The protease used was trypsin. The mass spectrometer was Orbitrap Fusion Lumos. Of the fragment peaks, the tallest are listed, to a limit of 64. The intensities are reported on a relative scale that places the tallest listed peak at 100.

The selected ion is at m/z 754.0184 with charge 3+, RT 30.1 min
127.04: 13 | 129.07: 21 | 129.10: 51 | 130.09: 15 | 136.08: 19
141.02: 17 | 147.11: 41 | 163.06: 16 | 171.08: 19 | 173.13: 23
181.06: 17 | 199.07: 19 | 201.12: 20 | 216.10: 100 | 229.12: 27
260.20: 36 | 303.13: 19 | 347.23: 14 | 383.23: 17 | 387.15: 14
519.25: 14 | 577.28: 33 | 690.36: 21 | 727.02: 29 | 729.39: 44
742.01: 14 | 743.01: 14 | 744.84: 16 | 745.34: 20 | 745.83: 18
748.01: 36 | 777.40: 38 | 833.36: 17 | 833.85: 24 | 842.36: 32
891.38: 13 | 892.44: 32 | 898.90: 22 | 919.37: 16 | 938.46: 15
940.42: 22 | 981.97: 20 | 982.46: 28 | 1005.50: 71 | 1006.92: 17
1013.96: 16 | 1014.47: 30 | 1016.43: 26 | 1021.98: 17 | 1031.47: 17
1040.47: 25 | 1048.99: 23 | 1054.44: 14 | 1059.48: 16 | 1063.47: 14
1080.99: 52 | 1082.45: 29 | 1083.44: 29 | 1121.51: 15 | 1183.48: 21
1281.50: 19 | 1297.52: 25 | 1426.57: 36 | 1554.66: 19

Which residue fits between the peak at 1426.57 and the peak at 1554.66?
The spacing comes out at 128.09. That corresponds to lysine (K), residue mass 128.09.

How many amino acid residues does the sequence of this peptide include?
A total of 19 residues.

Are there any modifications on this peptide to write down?
The answer is no.

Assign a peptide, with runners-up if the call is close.
TNSESDREYTNEKDLMSLK
Probability: 0.99

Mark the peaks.
y1-H2O = 129.10, y1-NH3 = 130.09, imm. Y = 136.08, y1 = 147.11, b2-NH3 = 199.07, b2 = 216.10, y2 = 260.20, b3 = 303.13, y3 = 347.23, prec-H2O^3 = 748.01, a8 = 891.38, b8 = 919.37, y17-H2O^2 = 1013.96, y17-NH3^2 = 1014.47, b10 = 1183.48, b11 = 1297.52, b12 = 1426.57, b13 = 1554.66

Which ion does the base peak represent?
That's b2 at m/z 216.10, in other words the first 2 residues (TN), charge 1+.

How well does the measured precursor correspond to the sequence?
We calculate m/z 754.0181, so the error is +0.4 ppm.

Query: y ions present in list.
y1, y2 and y3.